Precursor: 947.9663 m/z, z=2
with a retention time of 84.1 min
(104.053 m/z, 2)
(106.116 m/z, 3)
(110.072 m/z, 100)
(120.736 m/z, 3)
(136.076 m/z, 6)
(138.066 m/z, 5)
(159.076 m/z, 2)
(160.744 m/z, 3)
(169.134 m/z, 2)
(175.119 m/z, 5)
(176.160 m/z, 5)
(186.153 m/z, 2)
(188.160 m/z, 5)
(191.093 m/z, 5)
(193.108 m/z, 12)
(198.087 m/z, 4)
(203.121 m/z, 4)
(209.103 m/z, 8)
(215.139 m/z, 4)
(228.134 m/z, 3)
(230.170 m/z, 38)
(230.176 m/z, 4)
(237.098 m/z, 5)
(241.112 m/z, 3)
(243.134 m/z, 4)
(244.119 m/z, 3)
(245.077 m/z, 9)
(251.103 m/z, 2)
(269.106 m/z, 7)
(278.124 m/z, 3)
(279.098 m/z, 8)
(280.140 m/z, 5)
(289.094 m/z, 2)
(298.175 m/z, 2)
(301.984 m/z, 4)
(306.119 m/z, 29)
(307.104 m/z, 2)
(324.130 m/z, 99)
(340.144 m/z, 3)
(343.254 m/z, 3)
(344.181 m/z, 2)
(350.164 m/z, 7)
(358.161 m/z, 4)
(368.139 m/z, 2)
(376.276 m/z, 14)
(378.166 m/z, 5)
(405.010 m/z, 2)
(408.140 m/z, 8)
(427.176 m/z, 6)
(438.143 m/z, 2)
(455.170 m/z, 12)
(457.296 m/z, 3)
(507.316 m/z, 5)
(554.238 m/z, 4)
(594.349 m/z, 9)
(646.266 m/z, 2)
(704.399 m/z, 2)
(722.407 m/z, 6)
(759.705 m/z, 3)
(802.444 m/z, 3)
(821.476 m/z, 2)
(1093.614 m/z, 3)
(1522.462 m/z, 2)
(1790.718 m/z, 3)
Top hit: DAHMVYDELVQSMK(+229.16)
How sure: confident, 99%
Formula: C79[13C]4H132N19[15N]O26S2
Monoisotopic mass: 1893.9168 Da
Share of listed intensity explained: 76%
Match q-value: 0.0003
Marked peaks: 104.053 immonium M | 110.072 immonium H | 136.076 immonium Y | 159.076 a2 | 209.103 int(AH) | 215.139 int(EL-CO) | 228.134 int(VQ) | 230.170 whole tag | 241.112 int(HM-CO) | 243.134 int(EL) | 245.077 int(DE) | 251.103 int(YD-CO) | 269.106 int(HM) | 279.098 int(YD) | 306.119 b3-H2O | 324.130 b3 | 340.144 int(AHM) | 358.161 int(DEL) | 376.276 y1 | 378.166 int(VYD) | 408.140 int(YDE) | 427.176 a4 | 455.170 b4 | 507.316 y2 | 554.238 b5 | 594.349 y3 | 704.399 y4-H2O | 722.407 y4 | 821.476 y5

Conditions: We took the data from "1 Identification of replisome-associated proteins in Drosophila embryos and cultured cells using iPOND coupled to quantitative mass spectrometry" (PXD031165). Sample organism: Drosophila melanogaster. Protein cleavage by trypsin. Fragmentation: HCD.